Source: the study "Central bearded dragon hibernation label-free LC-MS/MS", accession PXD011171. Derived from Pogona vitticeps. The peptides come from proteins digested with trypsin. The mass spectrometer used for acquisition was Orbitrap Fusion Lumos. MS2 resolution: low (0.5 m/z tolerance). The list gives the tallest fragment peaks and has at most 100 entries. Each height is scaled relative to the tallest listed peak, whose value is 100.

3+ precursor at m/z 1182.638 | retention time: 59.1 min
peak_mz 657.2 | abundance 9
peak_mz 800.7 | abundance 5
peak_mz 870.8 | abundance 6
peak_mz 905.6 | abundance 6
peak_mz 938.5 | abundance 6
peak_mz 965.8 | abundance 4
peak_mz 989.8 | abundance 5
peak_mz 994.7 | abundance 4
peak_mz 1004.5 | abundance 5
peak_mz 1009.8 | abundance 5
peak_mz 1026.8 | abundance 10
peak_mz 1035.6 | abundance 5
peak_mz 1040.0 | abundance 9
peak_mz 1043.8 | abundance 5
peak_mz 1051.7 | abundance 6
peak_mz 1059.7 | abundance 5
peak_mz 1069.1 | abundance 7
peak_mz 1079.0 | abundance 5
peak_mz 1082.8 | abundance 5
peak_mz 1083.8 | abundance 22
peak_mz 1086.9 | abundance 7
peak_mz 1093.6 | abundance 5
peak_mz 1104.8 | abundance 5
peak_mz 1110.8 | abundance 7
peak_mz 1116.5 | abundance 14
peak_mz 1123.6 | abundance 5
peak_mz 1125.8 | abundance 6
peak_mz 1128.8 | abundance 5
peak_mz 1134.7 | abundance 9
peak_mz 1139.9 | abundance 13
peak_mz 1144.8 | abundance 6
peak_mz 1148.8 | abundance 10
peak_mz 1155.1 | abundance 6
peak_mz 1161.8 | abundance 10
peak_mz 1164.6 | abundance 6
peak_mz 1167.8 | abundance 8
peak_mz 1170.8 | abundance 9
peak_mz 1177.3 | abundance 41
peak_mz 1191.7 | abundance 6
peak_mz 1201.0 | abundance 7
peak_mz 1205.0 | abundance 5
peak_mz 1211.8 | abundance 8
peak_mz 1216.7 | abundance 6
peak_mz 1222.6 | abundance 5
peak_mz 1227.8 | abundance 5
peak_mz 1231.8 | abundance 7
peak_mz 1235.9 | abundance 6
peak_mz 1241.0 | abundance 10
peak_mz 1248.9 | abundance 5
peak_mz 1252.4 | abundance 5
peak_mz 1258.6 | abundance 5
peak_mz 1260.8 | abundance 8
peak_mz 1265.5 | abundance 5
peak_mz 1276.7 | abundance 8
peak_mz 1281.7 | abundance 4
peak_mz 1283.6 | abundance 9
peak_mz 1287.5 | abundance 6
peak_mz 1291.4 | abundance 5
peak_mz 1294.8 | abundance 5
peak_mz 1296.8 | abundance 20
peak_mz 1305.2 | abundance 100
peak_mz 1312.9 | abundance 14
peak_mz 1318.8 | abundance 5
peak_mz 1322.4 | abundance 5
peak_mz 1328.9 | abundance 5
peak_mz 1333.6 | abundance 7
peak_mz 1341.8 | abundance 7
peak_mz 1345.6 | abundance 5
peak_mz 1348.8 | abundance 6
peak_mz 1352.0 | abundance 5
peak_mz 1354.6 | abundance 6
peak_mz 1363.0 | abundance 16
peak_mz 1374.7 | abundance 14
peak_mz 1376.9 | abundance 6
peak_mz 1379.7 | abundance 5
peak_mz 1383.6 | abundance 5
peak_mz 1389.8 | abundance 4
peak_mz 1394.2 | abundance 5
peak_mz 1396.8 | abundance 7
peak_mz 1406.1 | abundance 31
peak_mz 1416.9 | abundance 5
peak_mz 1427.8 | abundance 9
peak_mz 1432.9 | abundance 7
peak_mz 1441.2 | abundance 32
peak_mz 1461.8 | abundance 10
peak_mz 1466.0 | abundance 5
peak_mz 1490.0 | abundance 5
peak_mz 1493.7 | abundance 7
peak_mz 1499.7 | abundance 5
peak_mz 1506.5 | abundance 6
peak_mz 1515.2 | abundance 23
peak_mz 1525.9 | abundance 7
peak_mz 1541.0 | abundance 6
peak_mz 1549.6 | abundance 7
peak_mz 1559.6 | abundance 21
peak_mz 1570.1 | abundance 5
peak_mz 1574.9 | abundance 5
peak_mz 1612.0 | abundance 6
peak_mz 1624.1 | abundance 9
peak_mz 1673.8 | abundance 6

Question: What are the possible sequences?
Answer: EATESFASDPITYRPVAVALDTKGPEIRTGLIK, near certain

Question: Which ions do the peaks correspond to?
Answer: y12^2+ at 657.2, y7 at 800.7, b9 at 938.5, y19^2+ at 989.8, y9-NH3 at 1009.8, y9 at 1026.8, b10 at 1035.6, b29^3+ at 1040.0, y10 at 1083.8, y32^3+ at 1139.9, y11 at 1211.8, b24^2+ at 1260.8, y24^2+ at 1305.2, y12 at 1312.9, y26^2+ at 1406.1, y13 at 1427.8, y27^2+ at 1441.2, y28^2+ at 1515.2, y14 at 1541.0

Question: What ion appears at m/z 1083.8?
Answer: You are looking at y10 at m/z 1083.8, which corresponds to the last 10 residues (GPEIRTGLIK), charge 1+.

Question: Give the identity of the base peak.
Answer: The ion at m/z 1305.2 is y24^2+, corresponding to the last 24 residues (PITYRPVAVALDTKGPEIRTGLIK), charge 2+.